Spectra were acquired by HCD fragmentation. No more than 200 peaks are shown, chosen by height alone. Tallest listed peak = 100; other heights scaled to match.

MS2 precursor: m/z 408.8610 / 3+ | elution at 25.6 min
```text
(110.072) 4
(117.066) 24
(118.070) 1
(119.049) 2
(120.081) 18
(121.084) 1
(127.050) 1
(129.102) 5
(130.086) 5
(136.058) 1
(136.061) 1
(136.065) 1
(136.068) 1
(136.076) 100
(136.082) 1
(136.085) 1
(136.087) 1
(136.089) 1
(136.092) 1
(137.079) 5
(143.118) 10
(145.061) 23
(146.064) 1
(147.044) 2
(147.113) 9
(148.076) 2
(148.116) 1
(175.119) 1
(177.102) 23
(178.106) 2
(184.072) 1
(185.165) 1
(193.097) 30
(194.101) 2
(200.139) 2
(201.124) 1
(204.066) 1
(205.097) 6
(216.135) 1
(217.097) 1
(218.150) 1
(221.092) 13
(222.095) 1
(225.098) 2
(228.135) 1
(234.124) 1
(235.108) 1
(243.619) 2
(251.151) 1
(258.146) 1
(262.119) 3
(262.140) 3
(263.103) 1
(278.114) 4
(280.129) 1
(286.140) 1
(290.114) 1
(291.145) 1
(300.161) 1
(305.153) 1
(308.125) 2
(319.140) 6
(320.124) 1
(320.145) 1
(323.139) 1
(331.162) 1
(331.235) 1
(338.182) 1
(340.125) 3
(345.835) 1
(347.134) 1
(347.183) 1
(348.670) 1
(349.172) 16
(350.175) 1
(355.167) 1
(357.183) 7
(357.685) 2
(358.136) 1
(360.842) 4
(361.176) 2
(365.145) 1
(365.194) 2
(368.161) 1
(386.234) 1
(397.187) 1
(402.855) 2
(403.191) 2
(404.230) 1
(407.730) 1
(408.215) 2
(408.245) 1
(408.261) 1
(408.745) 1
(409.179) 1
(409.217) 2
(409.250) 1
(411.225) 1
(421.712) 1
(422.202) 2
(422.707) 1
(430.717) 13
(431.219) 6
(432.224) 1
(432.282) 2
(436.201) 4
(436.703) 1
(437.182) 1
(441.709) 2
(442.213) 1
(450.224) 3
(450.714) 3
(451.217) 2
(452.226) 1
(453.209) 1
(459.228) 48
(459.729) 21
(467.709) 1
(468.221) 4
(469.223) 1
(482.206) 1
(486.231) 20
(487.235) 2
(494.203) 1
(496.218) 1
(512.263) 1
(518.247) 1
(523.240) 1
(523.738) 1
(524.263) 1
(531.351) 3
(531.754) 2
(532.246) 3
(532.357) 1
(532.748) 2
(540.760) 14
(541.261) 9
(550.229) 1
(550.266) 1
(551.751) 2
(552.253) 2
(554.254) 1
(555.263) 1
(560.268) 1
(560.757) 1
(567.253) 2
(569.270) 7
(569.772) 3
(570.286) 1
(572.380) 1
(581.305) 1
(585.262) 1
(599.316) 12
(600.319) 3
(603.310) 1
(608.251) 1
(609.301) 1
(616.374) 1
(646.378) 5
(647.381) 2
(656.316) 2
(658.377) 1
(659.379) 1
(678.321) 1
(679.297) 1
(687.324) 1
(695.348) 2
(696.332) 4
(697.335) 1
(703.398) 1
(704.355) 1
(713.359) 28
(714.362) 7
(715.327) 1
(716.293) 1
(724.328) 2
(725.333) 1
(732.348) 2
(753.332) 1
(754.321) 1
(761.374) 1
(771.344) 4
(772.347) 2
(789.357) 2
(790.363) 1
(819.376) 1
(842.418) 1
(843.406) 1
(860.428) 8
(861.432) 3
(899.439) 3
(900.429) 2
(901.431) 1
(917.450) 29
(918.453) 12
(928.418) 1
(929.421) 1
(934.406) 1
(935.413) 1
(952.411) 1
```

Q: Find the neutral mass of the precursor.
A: 1223.561 Da = 3 × (m/z − 1.00728).

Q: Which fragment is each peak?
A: 147.113 = y1 +K, 262.140 = y2 +D, 349.172 = y3 +S, 486.231 = y4 +H, 243.619 = y4²⁺, 599.316 = y5 +L, 300.161 = y5²⁺, 713.359 = y6 +N, 357.183 = y6²⁺, 860.428 = y7 +F, 430.717 = y7²⁺, 917.450 = y8 +G, 459.228 = y8²⁺, 540.760 = y9²⁺ +Y, 360.842 = y9³⁺, 569.270 = y10²⁺ +G, 145.061 = b2 +SG, 308.125 = b3 +Y, 365.145 = b4 +G, 129.102 = y1-H2O, 130.086 = y1-NH3, 331.162 = y3-H2O, 468.221 = y4-H2O, 235.108 = y4-NH3²⁺, 581.305 = y5-H2O, 695.348 = y6-H2O, 696.332 = y6-NH3, 348.670 = y6-NH3²⁺, 842.418 = y7-H2O, 843.406 = y7-NH3, 421.712 = y7-H2O²⁺, 422.202 = y7-NH3²⁺, 899.439 = y8-H2O, 900.429 = y8-NH3, 450.224 = y8-H2O²⁺, 450.714 = y8-NH3²⁺, 531.754 = y9-H2O²⁺, 532.246 = y9-NH3²⁺, 560.268 = y10-H2O²⁺, 560.757 = y10-NH3²⁺, 127.050 = b2-H2O, 290.114 = b3-H2O, 347.134 = b4-H2O, 494.203 = b5-H2O, 608.251 = b6-H2O, 117.066 = a2, 280.129 = a3, 402.855 = precursor-H2O³⁺, 177.102 = GF-CO internal, 193.097 = GY-CO internal, 200.139 = NL-CO internal, 205.097 = GF internal, 221.092 = GY internal, 225.098 = HS internal, 228.135 = NL internal, 234.124 = FN-CO internal, 251.151 = LH internal, 262.119 = FN internal, 278.114 = GYG internal, 319.140 = GFN internal, 338.182 = LHS internal, 340.125 = HSD internal, 365.194 = NLH internal, 368.161 = YGF internal, 432.224 = GFNL internal, 452.226 = NLHS internal, 453.209 = LHSD internal, 482.206 = YGFN internal, 512.263 = FNLH internal, 110.072 = immonium H, 120.081 = immonium F, 136.076 = immonium Y, 118.070 = a2 iso1, 121.084 = immonium F iso1, 146.064 = b2 iso1, 148.116 = y1 iso1, 178.106 = GF-CO internal iso1, 194.101 = GY-CO internal iso1, 222.095 = GY internal iso1, 320.145 = GFN internal iso1, 350.175 = y3 iso1, 357.685 = y6²⁺ iso1, 361.176 = y9³⁺ iso1, 403.191 = precursor-H2O³⁺ iso1, 422.707 = y7-NH3²⁺ iso1, 431.219 = y7²⁺ iso1, 451.217 = y8-NH3²⁺ iso1, 459.729 = y8²⁺ iso1, 469.223 = y4-H2O iso1, 487.235 = y4 iso1, 532.748 = y9-NH3²⁺ iso1, 541.261 = y9²⁺ iso1, 569.772 = y10²⁺ iso1, 600.319 = y5 iso1, 697.335 = y6-NH3 iso1, 714.362 = y6 iso1, 861.432 = y7 iso1, 901.431 = y8-NH3 iso1, 918.453 = y8 iso1

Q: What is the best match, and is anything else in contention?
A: SGYGFNLHSDK
Probability: 0.99